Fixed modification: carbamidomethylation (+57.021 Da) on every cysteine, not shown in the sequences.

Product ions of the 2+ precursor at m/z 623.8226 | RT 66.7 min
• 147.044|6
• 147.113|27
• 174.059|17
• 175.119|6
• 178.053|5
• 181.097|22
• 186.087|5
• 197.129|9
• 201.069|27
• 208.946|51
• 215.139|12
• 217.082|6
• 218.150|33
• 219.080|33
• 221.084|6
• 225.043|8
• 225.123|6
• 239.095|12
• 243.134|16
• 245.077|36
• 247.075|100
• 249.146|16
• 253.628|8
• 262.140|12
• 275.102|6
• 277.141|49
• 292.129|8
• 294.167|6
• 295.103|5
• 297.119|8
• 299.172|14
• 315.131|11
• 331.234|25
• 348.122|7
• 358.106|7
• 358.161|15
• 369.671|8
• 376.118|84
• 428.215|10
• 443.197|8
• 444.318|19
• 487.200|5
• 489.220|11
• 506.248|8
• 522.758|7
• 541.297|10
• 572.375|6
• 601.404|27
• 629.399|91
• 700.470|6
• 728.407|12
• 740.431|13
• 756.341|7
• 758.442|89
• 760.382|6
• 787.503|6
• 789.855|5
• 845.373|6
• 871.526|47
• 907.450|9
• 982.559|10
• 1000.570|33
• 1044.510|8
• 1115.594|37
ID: MDELEGQLLAK, probability 0.99
Backbone bonds with an ion: 10 of 10; Organism: Mus musculus
Ion assignments:
147.113  y1+
186.087  internal GQ
215.139  internal EL-CO
217.082  internal DE-CO
218.150  y2+
219.080  a2+
225.123  internal EL-H2O
243.134  internal EL
245.077  internal DE
247.075  b2+
297.119  internal EGQ-H2O
299.172  internal GQL
315.131  internal EGQ
331.234  y3+
348.122  a3+
358.106  b3-H2O+
358.161  internal DEL
376.118  b3+
428.215  internal LEGQ
444.318  y4+
487.200  internal DELE
572.375  y5+
629.399  y6+
740.431  y7-H2O+
758.442  y7+
871.526  y8+
982.559  y9-H2O+
1000.570  y9+
1115.594  y10+

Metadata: The sample analysed here came from Mus musculus. Sample conditions: material: cerebrospinal fluid. The protease here was trypsin. These are HCD spectra acquired on Q Exactive HF.